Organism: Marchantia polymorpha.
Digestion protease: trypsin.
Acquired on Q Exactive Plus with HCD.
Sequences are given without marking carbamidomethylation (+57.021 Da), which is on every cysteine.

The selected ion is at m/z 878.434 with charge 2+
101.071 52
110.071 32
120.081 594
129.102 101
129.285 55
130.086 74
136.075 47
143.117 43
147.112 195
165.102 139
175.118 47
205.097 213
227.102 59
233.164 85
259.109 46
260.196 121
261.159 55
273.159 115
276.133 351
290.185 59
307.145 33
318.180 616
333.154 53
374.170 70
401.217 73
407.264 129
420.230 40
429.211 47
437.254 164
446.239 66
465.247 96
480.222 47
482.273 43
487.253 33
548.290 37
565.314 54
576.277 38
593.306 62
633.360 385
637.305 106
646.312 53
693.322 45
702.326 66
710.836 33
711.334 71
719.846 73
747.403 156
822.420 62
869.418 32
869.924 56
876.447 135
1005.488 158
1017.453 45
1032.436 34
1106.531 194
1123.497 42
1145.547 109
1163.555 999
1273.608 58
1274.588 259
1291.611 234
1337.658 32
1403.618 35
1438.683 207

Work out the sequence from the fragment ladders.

Precursor neutral mass is 1754.853 Da (m/z 878.434, charge state 2+).

Beginning at water plus a proton (19.018), read the y ions from the C-terminus:
y1 147.112: +128.094 = K
y2 260.196: +113.084 = L/I
y3 407.264: +147.068 = F
y5 633.360: +226.096 = possibly E + P (order not shown)
y6 747.403: +114.043 = N
y7 876.447: +129.044 = E
y8 1005.488: +129.041 = E
y9 1106.531: +101.043 = T
y10 1163.555: +57.024 = G
y11 1291.611: +128.056 = Q
y12 1438.683: +147.072 = F
The last y ion falls 317.18 short of MH+, which corresponds to a stretch of undetermined residues

Reading the b ions from the N-terminus, with a proton (1.007) as the start:
b2 205.097: +204.090 = possibly F + G (order not shown)
b3 318.180: +113.083 = L/I
b4 465.247: +147.067 = F
b5 593.306: +128.059 = Q
b ion 1123.497: +530.191 = a stretch of undetermined residues

Partial sequence: [gap 204.090]LFQGTEEN[gap 226.096]FLK. I and L are not distinguished.

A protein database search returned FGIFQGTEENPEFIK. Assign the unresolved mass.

The gap of 204.090 is FG, calculated 204.090.
The gap of 226.096 is PE, calculated 226.095.
Calculated mass 1754.852 Da; observed 1754.853 Da.

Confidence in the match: 0.99
What each peak is: 101.071 (Q immonium), 120.081 (F immonium), 129.102 (y_1-H2O), 130.086 (y_1-NH3), 147.112 (y_1), 205.097 (b_2), 227.102 (internal-PE), 233.164 (internal-IF-CO), 260.196 (y_2), 261.159 (internal-IF), 276.133 (internal-FQ), 290.185 (a_3), 318.180 (b_3), 333.154 (internal-FQG), 374.170 (internal-PEF), 407.264 (y_3), 437.254 (a_4), 446.239 (internal-GIFQ), 465.247 (b_4), 487.253 (internal-PEFI), 565.314 (a_5), 576.277 (b_5-NH3), 593.306 (b_5), 633.360 (y_5), 637.305 (y_11-H2O 2+), 646.312 (y_11 2+), 710.836 (y_12-H2O 2+), 711.334 (y_12-NH3 2+), 719.846 (y_12 2+), 747.403 (y_6), 869.418 (precursor-H2O 2+), 869.924 (precursor-NH3 2+), 876.447 (y_7), 1005.488 (y_8), 1106.531 (y_9), 1123.497 (b_10), 1145.547 (y_10-H2O), 1163.555 (y_10), 1273.608 (y_11-H2O), 1274.588 (y_11-NH3), 1291.611 (y_11), 1438.683 (y_12)